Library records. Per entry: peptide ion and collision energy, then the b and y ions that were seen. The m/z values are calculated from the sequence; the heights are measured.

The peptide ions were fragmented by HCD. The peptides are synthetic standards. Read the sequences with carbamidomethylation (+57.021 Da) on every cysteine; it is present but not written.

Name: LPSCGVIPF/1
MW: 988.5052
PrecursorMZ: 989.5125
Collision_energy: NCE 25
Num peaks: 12
166.086 1 y1
211.144 1 b2
263.139 4 y2
298.176 1 b3
376.223 4 y3
458.207 3 b4
515.228 2 b5
614.297 55 b6
692.344 2 y6
727.381 100 b7
779.376 1 y7
876.428 1 y8

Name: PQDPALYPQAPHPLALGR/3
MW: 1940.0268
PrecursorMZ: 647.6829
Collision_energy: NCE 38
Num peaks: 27
175.119 9 y1
226.119 75 b2
232.140 5 y2
313.703 3 y6^2+
341.146 68 b3
345.224 5 y3
382.232 8 y7^2+
416.262 9 y4
430.759 5 y8^2+
438.198 2 b4
466.277 5 y9^2+
509.235 7 b5
529.346 6 y5
530.307 2 y10^2+
578.833 35 y11^2+
622.320 9 b6
626.398 84 y6
660.365 8 y12^2+
752.425 1 y14^2+
763.457 9 y7
785.383 8 b7
860.510 86 y8
931.547 28 y9
1059.606 9 y10
1156.659 100 y11
1319.722 14 y12
1432.806 3 y13

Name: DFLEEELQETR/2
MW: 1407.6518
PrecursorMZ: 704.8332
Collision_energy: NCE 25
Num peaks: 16
175.119 7 y1
263.103 92 b2
276.167 21 y2
376.187 50 b3
405.209 24 y3
505.229 18 b4
533.268 37 y4
573.786 35 y9^2+
634.272 19 b5
646.352 31 y5
763.314 17 b6
775.394 32 y6
876.399 11 b7
904.437 82 y7
1033.480 100 y8
1146.564 34 y9

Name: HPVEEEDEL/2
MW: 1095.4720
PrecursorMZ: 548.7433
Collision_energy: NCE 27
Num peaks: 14
132.102 59 y1
235.119 20 b2
261.145 5 y2
296.640 1 b5^2+
334.187 11 b3
361.161 3 b6^2+
376.171 2 y3
418.675 2 b7^2+
463.230 11 b4
483.196 1 b8^2+
592.273 21 b5
721.315 34 b6
836.342 72 b7
965.385 100 b8

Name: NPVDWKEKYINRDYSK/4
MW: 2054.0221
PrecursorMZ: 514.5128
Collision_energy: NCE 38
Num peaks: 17
147.113 100 y1
234.145 23 y2
397.208 36 y3
448.235 26 y7^2+
529.767 44 y8^2+
543.951 42 y12^3+
582.293 53 y13^3+
593.814 40 y9^2+
615.316 33 y14^3+
647.667 18 y15^3+
658.336 59 y10^2+
722.383 42 y11^2+
782.379 19 y6
815.423 26 y12^2+
872.936 28 y13^2+
895.463 14 y7
1058.526 29 y8

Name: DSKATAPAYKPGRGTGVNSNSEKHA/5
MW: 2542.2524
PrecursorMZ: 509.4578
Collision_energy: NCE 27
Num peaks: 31
178.108 5 y3^2+
203.066 7 b2
227.114 20 y2
286.145 7 y5^2+
331.161 7 b3
336.172 11 b7^2+
343.167 8 y6^2+
355.209 6 y3
386.683 6 y7^2+
402.198 6 b4
453.222 8 b9^2+
484.251 17 y4
501.263 7 b15^3+
503.246 40 b5
504.250 100 y15^3+
546.948 28 y16^3+
553.293 28 b17^3+
571.283 28 y5
574.283 27 b6
591.308 56 b18^3+
601.303 29 y17^3+
620.318 22 b19^3+
624.982 22 y18^3+
657.333 71 y19^3+
658.333 16 b20^3+
681.012 8 y20^3+
685.326 12 y6
707.345 16 y14^2+
742.373 18 b8
755.871 27 y15^2+
905.436 8 b9

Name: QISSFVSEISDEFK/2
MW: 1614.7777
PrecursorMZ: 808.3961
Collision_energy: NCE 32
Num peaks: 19
147.113 11 y1
242.150 33 b2
294.181 26 y2
329.182 11 b3
416.214 3 b4
423.224 12 y3
527.259 6 y9^2+
538.251 15 y4
563.282 3 b5
625.283 48 y5
738.367 30 y6
867.409 20 y7
954.441 100 y8
1053.510 57 y9
1200.578 21 y10
1287.610 18 y11
1374.642 71 y12
1469.679 1 b13
1487.726 3 y13